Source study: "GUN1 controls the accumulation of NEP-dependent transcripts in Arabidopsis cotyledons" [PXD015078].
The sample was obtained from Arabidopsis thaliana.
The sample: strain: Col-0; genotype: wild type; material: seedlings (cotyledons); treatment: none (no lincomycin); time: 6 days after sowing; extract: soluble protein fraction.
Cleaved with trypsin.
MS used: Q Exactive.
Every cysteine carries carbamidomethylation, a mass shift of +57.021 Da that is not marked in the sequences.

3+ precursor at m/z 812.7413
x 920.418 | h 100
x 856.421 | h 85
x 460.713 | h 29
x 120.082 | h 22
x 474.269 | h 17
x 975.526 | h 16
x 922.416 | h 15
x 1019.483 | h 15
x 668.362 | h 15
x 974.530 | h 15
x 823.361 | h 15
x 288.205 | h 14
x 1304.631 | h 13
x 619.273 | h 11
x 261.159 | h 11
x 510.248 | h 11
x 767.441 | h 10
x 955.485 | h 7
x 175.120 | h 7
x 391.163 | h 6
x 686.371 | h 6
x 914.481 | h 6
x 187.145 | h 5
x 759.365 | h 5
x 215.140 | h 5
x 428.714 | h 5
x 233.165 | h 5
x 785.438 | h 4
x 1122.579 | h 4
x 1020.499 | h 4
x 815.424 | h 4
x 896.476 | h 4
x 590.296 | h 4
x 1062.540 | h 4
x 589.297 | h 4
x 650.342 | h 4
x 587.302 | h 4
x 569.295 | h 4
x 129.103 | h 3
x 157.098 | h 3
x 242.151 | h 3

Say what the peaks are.
920.418 → y8
856.421 → y8-CH4SO
460.713 → y8++
120.082 → imm F
474.269 → y4
1019.483 → y9
668.362 → b7-H2O
823.361 → y7
288.205 → y2
1304.631 → b13
510.248 → y9++
767.441 → b8-H2O
955.485 → y9-CH4SO
175.120 → y1
391.163 → internal FAGD
686.371 → b7
914.481 → b9
759.365 → y7-CH4SO
428.714 → y8-CH4SO++
785.438 → b8
896.476 → b9-H2O
589.297 → y5
587.302 → b6
569.295 → b6-H2O

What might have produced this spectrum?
{"LGSEVTVVEFAGDIVPSM(ox)DGEIR": "near certain, 99%"}

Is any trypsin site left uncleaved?
No, none.